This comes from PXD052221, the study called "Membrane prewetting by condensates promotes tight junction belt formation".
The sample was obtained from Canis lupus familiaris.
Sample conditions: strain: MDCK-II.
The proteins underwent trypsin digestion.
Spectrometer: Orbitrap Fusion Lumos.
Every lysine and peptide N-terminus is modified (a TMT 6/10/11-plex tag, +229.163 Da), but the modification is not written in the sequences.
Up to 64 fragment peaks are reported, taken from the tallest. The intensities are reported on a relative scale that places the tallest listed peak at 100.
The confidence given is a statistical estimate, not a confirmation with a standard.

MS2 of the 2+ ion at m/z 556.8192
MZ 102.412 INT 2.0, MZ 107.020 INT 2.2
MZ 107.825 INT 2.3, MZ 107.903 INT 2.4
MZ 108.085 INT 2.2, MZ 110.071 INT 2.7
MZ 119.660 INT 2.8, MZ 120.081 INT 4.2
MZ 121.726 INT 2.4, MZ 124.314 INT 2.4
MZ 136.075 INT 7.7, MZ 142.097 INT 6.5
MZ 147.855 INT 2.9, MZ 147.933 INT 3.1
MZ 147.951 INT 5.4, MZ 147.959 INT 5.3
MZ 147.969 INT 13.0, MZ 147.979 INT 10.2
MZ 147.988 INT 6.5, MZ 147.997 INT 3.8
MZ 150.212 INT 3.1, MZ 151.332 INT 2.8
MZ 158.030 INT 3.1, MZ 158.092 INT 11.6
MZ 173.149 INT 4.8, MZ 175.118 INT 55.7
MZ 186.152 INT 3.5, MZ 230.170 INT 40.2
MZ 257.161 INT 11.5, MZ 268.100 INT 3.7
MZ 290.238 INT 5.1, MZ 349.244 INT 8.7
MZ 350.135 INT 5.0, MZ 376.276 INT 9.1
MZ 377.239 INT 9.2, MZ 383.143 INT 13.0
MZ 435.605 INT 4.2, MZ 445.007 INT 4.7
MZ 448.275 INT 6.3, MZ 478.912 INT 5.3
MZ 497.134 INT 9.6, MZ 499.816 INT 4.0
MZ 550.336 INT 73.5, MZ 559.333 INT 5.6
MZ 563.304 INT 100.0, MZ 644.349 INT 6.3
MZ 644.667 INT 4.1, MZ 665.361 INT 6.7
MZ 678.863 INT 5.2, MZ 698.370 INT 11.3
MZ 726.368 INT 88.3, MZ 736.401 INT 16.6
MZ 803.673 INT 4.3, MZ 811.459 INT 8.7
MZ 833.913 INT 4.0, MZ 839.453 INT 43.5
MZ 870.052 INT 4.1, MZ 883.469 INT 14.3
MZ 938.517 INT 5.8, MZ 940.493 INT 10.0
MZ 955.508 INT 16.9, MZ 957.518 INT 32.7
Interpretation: FADYLVR
Estimated probability: 99%
PTMs: only the fixed ones
Molecular formula: C50[13C]4H82N11[15N]O13
Error: +0.9 ppm
Share of listed intensity explained: 66%
Bonds covered: 6 of 6
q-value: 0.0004
Species: Canis lupus
Neutral mass: 1111.624 Da
Residues the ladder does not order: none
Fragment matches: b3 (563.304) | b4 (726.368) | y4 (550.336) | y1 (175.118) | b5 (839.453) | whole tag (230.170) | y6 (736.401) | y1-NH3 (158.092) | y2-NH3 (257.161) | a4 (698.370) | b1 (377.239) | a1 (349.244) | a5 (811.459) | Imm-Y (136.075) | y5 (665.361) | b2 (448.275) | b6 (938.517) | int(ADY) (350.135) | Imm-F (120.081)